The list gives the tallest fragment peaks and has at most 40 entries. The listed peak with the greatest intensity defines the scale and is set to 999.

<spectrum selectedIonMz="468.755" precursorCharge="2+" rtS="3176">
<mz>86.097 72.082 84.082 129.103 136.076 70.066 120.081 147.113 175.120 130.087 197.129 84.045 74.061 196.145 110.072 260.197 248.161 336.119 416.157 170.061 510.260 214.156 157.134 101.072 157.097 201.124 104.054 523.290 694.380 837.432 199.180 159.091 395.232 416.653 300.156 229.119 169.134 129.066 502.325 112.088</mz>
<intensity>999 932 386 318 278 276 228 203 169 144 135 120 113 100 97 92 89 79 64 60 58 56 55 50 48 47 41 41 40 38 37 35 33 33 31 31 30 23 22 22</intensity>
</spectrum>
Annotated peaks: 147.113 y1 +K; 260.197 y2 +L; 502.325 y4 +LE; 837.432 y7 +GYD; 157.097 b2 +VG; 130.087 y1-NH3; 129.103 a2; 201.124 int(DL-CO); 229.119 int(DL); 336.119 int(GYD); 72.082 immonium V; 84.045 immonium E-H2O; 84.082 immonium K-NH3; 86.097 immonium L/I; 136.076 immonium Y
Interpretation: VGYDLELK (prob. 0.95)
Modifications: none
Elemental formula: C43H69N9O14
Calculated monoisotopic mass: 935.4964 Da
Share of listed intensity explained: 66%
Bonds covered: 5 of 7
Order not fixed by the main ion series: Y3-D4, L5-E6

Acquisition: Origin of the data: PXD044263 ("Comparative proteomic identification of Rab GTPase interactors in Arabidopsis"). Sample species: Arabidopsis thaliana. Conditions of this sample: strain: Col-0; material: roots; treatment: naphthyl acetic acid; dose: 5 µM; time: 3 days after treatment (17 days growth); medium: 0.3x Murashige and Skoog, 1% sucrose, liquid; extract: anti-GFP co-immunoprecipitation of crosslinked microsomes. The digest was prepared with trypsin. MS/MS acquired on Q Exactive.